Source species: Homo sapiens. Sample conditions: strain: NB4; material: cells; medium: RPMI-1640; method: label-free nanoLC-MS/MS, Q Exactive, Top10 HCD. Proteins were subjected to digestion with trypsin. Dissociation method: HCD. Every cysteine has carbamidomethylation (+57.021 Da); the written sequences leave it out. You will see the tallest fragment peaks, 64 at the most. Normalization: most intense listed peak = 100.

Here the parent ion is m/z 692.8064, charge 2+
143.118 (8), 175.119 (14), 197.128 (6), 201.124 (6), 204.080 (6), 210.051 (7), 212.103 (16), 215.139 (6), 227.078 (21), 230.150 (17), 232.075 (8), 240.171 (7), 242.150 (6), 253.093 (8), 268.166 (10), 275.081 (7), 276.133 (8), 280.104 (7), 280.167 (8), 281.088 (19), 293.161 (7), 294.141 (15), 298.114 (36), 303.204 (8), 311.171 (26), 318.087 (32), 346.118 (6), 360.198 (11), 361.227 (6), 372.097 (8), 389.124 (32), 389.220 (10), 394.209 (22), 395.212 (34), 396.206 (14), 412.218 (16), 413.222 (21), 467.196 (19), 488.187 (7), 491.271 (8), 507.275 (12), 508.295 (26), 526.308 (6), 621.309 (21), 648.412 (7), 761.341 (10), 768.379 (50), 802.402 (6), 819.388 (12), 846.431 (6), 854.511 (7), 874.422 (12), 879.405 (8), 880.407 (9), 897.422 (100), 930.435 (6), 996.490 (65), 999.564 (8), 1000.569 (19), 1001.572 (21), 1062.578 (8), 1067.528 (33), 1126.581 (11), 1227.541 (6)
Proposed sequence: (+43.01)-NCAVEFNFGQR [99%]
Calculated monoisotopic mass: 1383.5990 Da | Share of listed intensity explained: 40% | Cleavages seen: 7 of 10 | Stretches of unproven order: N1-C2, N7-F8, G9-Q10
Assignments:
143.118 8 ?
175.119 14 y1
197.128 6 ?
201.124 6 ?
204.080 6 internal-CA-CO
210.051 7 ?
212.103 16 ?
215.139 6 ?
227.078 21 ?
230.150 17 ?
232.075 8 internal-CA
240.171 7 ?
242.150 6 ?
253.093 8 ?
268.166 10 ?
275.081 7 ?
276.133 8 ?
280.104 7 ?
280.167 8 ?
281.088 19 ?
293.161 7 ?
294.141 15 ?
298.114 36 ?
303.204 8 ?
311.171 26 ?
318.087 32 b2
346.118 6 ?
360.198 11 y3
361.227 6 ?
372.097 8 b3-NH3
389.124 32 b3
389.220 10 ?
394.209 22 ?
395.212 34 ?
396.206 14 ?
412.218 16 ?
413.222 21 ?
467.196 19 ?
488.187 7 b4
491.271 8 ?
507.275 12 ?
508.295 26 ?
526.308 6 ?
621.309 21 y5
648.412 7 ?
761.341 10 ?
768.379 50 y6
802.402 6 ?
819.388 12 ?
846.431 6 ?
854.511 7 ?
874.422 12 ?
879.405 8 y7-H2O
880.407 9 y7-H2O 13C
897.422 100 y7
930.435 6 ?
996.490 65 y8
999.564 8 ?
1000.569 19 ?
1001.572 21 ?
1062.578 8 ?
1067.528 33 y9
1126.581 11 ?
1227.541 6 ?